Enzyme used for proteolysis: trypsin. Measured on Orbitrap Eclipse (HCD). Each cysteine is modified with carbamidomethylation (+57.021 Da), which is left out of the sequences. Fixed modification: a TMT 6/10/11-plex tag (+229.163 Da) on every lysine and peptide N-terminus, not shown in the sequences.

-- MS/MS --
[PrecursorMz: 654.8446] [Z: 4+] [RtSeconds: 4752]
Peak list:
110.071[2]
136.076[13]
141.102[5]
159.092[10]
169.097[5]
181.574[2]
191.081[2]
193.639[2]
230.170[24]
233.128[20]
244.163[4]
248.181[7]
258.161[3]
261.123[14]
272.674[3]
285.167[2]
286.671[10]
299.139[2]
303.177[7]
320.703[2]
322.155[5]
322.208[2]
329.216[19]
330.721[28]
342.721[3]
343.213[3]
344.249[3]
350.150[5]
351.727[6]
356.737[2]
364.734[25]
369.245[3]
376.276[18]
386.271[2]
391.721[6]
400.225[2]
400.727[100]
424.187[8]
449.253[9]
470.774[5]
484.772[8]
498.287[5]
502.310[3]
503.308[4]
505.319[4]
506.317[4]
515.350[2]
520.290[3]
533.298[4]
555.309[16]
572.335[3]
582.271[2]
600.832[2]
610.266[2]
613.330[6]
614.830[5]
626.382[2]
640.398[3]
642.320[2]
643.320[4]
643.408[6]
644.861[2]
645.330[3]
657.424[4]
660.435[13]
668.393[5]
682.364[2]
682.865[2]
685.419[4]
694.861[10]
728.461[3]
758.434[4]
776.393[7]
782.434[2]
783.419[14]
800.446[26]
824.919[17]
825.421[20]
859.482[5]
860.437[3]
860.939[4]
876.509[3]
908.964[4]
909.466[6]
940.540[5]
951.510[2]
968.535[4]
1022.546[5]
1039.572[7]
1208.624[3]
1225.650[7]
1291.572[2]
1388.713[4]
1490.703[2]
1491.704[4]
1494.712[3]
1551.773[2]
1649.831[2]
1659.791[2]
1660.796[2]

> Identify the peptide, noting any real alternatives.
REGIDPAPYYWYTDQRK (0.99)

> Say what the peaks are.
[(136.076, "immonium Y"), (141.102, "int. PA-CO"), (159.092, "immonium W"), (169.097, "int. PA"), (193.639, "b1++"), (230.170, "intact tag"), (233.128, "int. PY-CO"), (258.161, "b2++"), (261.123, "int. PY"), (285.167, "int. QR"), (286.671, "b3++"), (322.155, "int. YW-CO"), (322.208, "y3-NH3++"), (330.721, "y3++"), (343.213, "b4++"), (350.150, "int. YW"), (376.276, "y1"), (386.271, "b1"), (391.721, "b5-H2O++"), (400.727, "b5++"), (424.187, "int. PYY"), (449.253, "b6++"), (484.772, "b7++"), (498.287, "b2-NH3"), (515.350, "y2-NH3"), (520.290, "y6++"), (533.298, "b8++"), (555.309, "b3-NH3"), (572.335, "b3"), (610.266, "int. PYYW"), (613.330, "y7++"), (614.830, "b9++"), (643.408, "y3-NH3"), (657.424, "a4"), (660.435, "y3"), (668.393, "b4-NH3"), (685.419, "b4"), (694.861, "y8++"), (758.434, "y4-NH3"), (776.393, "y9++"), (782.434, "b5-H2O"), (783.419, "b5-NH3"), (800.446, "b5"), (824.919, "y10++"), (825.421, "y10++ iso1"), (859.482, "y5-NH3"), (860.437, "y11++"), (860.939, "y11++ iso1"), (876.509, "y5"), (908.964, "y12++"), (909.466, "y12++ iso1"), (940.540, "a7"), (951.510, "b7-NH3"), (968.535, "b7"), (1022.546, "y6-NH3"), (1039.572, "y6"), (1208.624, "y7-NH3"), (1225.650, "y7"), (1388.713, "y8"), (1551.773, "y9")]